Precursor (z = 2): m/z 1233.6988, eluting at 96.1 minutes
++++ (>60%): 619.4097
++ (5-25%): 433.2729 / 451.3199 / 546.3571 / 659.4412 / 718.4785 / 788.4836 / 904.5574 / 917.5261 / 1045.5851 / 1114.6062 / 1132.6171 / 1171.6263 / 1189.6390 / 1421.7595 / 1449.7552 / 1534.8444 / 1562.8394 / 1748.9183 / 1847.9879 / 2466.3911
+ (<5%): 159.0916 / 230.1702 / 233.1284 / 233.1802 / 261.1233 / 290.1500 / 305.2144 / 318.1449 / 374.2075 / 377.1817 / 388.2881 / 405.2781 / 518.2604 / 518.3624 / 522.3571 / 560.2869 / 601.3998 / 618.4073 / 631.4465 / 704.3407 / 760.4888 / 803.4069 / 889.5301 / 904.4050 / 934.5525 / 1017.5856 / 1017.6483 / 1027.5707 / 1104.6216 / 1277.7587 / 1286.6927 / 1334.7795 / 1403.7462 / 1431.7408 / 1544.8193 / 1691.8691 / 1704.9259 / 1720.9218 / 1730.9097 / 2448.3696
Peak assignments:
451.3199,y1
522.3571,y2
619.4097,y3
718.4785,y4
904.5574,y5
1017.6483,y6
1277.7587,y8
1334.7795,y9
433.2729,b1
546.3571,b2
659.4412,b3
788.4836,b4
917.5261,b5
1045.5851,b6
1132.6171,b7
1189.6390,b8
1286.6927,b9
1449.7552,b10
1562.8394,b11
1748.9183,b12
1847.9879,b13
601.3998,y3-H2O
1027.5707,b6-H2O
1114.6062,b7-H2O
1171.6263,b8-H2O
1431.7408,b10-H2O
1544.8193,b11-H2O
1730.9097,b12-H2O
405.2781,a1
518.3624,a2
631.4465,a3
760.4888,a4
889.5301,a5
1017.5856,a6
1104.6216,a7
1421.7595,a10
1534.8444,a11
1720.9218,a12
2466.3911,p
233.1284,int. PY-CO
261.1233,int. PY
318.1449,int. GPY
374.2075,int. PYI
560.2869,int. PYIW
159.0916,W immonium
305.2144,cleaved tag
First choice: [+304.2071]-QIIEEQSGPYIWVPAK[+304.2071]
Certainty: 99%
Theoretical neutral mass: 2465.3815 Da; Bonds covered: 15 of 15; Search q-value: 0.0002; Precursor neutral mass: 2465.383 Da; Order not fixed by the main ion series: none

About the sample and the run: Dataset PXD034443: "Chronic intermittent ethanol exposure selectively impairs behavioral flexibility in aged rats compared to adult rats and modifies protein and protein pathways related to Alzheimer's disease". Taxon: Rattus norvegicus. Cleaved with trypsin. MS used: Q Exactive HF.